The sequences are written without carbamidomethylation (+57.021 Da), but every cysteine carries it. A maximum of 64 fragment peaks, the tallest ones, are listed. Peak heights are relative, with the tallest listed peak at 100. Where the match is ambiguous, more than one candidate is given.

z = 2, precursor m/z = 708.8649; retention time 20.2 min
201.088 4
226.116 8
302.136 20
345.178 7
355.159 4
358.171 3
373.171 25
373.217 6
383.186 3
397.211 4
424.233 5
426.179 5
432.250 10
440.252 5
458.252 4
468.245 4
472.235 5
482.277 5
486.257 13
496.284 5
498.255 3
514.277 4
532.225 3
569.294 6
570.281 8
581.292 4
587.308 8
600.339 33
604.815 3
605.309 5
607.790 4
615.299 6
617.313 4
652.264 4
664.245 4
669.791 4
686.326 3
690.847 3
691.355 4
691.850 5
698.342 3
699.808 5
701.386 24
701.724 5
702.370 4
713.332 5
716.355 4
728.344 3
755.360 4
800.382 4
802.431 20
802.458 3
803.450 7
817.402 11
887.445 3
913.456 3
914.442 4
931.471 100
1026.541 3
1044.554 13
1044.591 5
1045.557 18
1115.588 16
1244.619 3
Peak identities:
y4	432.250
y6	600.339
y7	701.386
y8	802.431
y9	931.471
y10	1044.554
y11	1115.588
y12	1244.619
b3	302.136
b4	373.171
b5	486.257
b6	615.299
b7	716.355
b8	817.402
b9	914.442
y9-H2O	913.456
y10-H2O	1026.541
y10-NH3 2+	514.277
b4-H2O	355.159
b5-H2O	468.245
b7-H2O	698.342
a4	345.178
a6	587.308
internal AE	201.088
Leading candidate: TAEAIETTPAGVEK, probability 99%
Elemental formula: C60H101N15O24
Precursor error: +0.6 ppm
Backbone bonds with an ion: 9 of 13
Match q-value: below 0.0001
Protein match: Probable cytosol aminopeptidase (pepA, Q57E51)
Position in protein: 60-73
Precursor neutral mass: 1415.715 Da
Order taken from the database: T1-A2, G11-K14

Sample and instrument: In terms of species, the sample is from Brucella abortus. Cells lysed with DDM buffer and sonicated; avidin blocking; MpcA-StrepTag affinity purification on MagStrep XT beads; FASP tryptic digestion; LC-MS/MS on a timsTOF Pro. Sample conditions: material: cell lysate; extract: Strep-tag affinity pull-down of MpcA (MagStrep XT beads). Proteolytic enzyme: trypsin. MS/MS acquired on timsTOF Pro.